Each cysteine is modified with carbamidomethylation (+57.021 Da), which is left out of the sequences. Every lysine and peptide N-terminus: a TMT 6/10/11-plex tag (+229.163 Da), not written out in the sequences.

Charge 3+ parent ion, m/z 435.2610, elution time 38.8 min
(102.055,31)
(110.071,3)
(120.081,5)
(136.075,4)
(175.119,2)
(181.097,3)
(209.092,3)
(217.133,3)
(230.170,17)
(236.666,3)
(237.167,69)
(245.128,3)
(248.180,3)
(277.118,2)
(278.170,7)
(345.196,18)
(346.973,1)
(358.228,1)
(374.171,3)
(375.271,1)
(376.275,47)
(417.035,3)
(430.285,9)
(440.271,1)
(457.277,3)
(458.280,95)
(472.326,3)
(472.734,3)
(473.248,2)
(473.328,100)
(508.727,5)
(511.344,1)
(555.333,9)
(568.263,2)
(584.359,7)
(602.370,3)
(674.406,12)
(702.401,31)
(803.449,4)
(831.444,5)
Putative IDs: {"DLPFEPK": "99%"}
Modifications: only the fixed ones | Theoretical neutral mass: 1302.7589 Da | Matched intensity: 90% | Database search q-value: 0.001
Explained peaks: 473.328 -> y2, 458.280 -> b2, 237.167 -> y2^2, 376.275 -> y1, 102.055 -> imm. E, 702.401 -> b4, 345.196 -> b1, 230.170 -> intact tag, 674.406 -> a4, 555.333 -> b3, 430.285 -> a2, 584.359 -> y3-H2O, 120.081 -> imm. F, 831.444 -> b5, 803.449 -> a5, 602.370 -> y3, 217.133 -> int. PF-CO, 245.128 -> int. PF, 374.171 -> int. PFE, 277.118 -> int. FE, 440.271 -> b2-H2O

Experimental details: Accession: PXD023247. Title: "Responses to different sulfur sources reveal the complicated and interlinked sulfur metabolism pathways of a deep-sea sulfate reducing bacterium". Taxonomy: Oceanidesulfovibrio marinus. Experimental condition: run type: fraction series; strain: CS1; material: cells. Digestion was done with trypsin. Spectra were recorded on Q Exactive Plus using HCD fragmentation.